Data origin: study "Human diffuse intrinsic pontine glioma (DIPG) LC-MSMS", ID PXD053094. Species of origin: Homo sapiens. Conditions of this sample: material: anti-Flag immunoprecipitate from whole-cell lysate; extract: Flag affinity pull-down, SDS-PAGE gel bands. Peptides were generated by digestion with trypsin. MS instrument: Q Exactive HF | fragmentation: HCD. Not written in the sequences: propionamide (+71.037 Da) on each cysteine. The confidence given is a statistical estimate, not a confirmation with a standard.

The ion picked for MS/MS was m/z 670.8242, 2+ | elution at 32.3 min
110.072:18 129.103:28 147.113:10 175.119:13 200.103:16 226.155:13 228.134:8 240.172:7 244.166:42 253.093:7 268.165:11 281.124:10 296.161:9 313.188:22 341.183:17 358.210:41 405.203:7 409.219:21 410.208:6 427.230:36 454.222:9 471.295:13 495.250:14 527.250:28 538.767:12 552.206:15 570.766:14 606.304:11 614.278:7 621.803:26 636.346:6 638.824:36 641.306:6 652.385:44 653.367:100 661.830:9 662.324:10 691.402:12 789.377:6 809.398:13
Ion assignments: y(1) +R 175.119; y(8) 809.398; y(8)++ 405.203; y(10)++ +PM[+15.9949] 527.250; y(11)++ +S 570.766; y(12)++ +S 614.278; y(10)-CH4SO++ 495.250; y(11)-CH4SO++ 538.767; parent-CH4SO++ 638.824; parent-H2O++ 661.830; imm. H 110.072
Potential peptides:
- ISSPM[+15.9949]HPSAGGQR, probability 90%
Mods: oxidation on M5
Molecular formula: C54H89N19O19S
Mass error: +2.7 ppm
Share of listed intensity explained: 23%
Cleavages seen: 5 of 12
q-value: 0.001
From protein: Transcription elongation factor SPT5 (SUPT5H, O00267)
Location: 669-681
Taxon: Homo sapiens
Precursor neutral mass: 1339.634 Da